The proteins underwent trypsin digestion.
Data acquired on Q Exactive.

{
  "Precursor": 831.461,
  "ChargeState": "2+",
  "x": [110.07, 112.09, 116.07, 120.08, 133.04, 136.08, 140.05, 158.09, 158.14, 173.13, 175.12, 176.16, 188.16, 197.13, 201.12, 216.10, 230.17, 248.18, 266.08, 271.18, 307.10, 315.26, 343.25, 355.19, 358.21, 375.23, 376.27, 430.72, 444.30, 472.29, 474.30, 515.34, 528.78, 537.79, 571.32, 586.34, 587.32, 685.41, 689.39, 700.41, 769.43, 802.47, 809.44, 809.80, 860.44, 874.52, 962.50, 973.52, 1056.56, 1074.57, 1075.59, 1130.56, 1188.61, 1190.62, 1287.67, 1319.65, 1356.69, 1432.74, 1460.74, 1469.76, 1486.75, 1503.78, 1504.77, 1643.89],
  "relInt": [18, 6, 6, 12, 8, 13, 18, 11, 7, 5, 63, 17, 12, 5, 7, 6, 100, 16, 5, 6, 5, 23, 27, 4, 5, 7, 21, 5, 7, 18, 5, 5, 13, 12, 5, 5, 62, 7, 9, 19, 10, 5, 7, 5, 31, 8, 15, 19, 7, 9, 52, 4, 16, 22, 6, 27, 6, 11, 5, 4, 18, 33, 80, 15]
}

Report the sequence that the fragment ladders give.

From precursor m/z 831.461 and charge 2+, the neutral mass comes to 1660.907 Da.

y ladder (C-terminus first), start = water + proton (19.018):
y1 175.12: +156.10 = R
y3 375.23: +200.11 = a gap that could be L/I + S, or T + V
y4 474.30: +99.07 = V
y6 689.39: +215.09 = a gap that could be N + T, or Q + S
y7 802.47: +113.08 = L/I
y8 962.50: +160.03 = C(+57.02)
y9 1075.59: +113.09 = L/I
y10 1190.62: +115.03 = D
y11 1319.65: +129.03 = E
The last y ion falls 342.26 short of MH+, which corresponds to L/I with the terminal +229.16

Stepping through the b ions from the N-terminus, beginning from a proton (1.007):
b1 343.25: +342.24 = L/I with the terminal +229.16
b2 472.29: +129.04 = E
b3 587.32: +115.03 = D
b4 700.41: +113.09 = L/I
b5 860.44: +160.03 = C(+57.02)
b6 973.52: +113.08 = L/I
b7 1074.57: +101.05 = T
b8 1188.61: +114.04 = N
b9 1287.67: +99.06 = V
Subtract the last b ion from the whole peptide (MH+, less water): 356.23 = a stretch that the mass alone does not identify

Combined: [+229.1629]-LEDLC[+57.0215]LTNV(200.11 Da)R. These steps give only the mass of each gap. L is written for L/I.

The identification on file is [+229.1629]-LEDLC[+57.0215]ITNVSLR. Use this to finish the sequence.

200.11 Da is SL, whose residues add up to 200.116.
The whole peptide comes to 1660.902 Da, against 1660.907 measured.

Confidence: 99%
Ions assigned: {"112.09": "Imm-R-NH3", "133.04": "Imm-C(cam)", "158.09": "y1-NH3", "173.13": "int. SL-CO", "175.12": "y1", "201.12": "int. SL", "216.10": "int. TN", "230.17": "cleaved tag", "271.18": "y2-NH3", "315.26": "a1", "343.25": "b1", "358.21": "y3-NH3", "375.23": "y3", "444.30": "a2", "472.29": "b2", "474.30": "y4", "571.32": "y5-NH3", "587.32": "b3", "689.39": "y6", "700.41": "b4", "802.47": "y7", "860.44": "b5", "962.50": "y8", "973.52": "b6", "1056.56": "b7-H2O", "1074.57": "b7", "1075.59": "y9", "1188.61": "b8", "1190.62": "y10", "1287.67": "b9", "1319.65": "y11", "1356.69": "b10-H2O"}